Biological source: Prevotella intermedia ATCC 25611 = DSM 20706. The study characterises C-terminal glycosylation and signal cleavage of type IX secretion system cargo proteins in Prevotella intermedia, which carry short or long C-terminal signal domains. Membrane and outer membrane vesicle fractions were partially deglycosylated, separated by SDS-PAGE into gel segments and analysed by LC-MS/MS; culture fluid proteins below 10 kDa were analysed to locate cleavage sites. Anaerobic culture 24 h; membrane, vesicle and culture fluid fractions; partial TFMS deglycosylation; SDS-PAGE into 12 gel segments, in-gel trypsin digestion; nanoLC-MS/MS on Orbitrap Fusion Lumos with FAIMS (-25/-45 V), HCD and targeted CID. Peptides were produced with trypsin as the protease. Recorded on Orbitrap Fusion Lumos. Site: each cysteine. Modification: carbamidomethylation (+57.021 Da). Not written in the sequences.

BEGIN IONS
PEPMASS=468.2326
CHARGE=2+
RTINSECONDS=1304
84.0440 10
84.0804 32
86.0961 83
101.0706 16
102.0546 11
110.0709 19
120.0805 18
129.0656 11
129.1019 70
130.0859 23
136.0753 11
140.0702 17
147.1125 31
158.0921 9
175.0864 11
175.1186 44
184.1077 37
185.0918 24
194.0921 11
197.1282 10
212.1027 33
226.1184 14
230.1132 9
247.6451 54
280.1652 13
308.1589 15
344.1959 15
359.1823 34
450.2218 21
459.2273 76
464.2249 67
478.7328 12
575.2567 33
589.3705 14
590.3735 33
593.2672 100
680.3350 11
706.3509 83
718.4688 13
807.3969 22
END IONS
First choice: QTIESW[Oxidation]R
Certainty: 0.75
Also possible: something else [0.25]
Observed mass: 934.451 Da
Assigned peaks:
| m/z | ion |
|---|---|
| 175.1186 | y1 |
| 464.2249 | y3 |
| 593.2672 | y4 |
| 706.3509 | y5 |
| 807.3969 | y6 |
| 230.1132 | b2 |
| 158.0921 | y1-NH3 |
| 359.1823 | y2-H2O |
| 575.2567 | y4-H2O |
| 212.1027 | b2-H2O |
| 101.0706 | a1 |
| 459.2273 | precursor-H2O++ |
| 84.0440 | E-H2O immonium |
| 86.0961 | L/I immonium |
| 102.0546 | E immonium |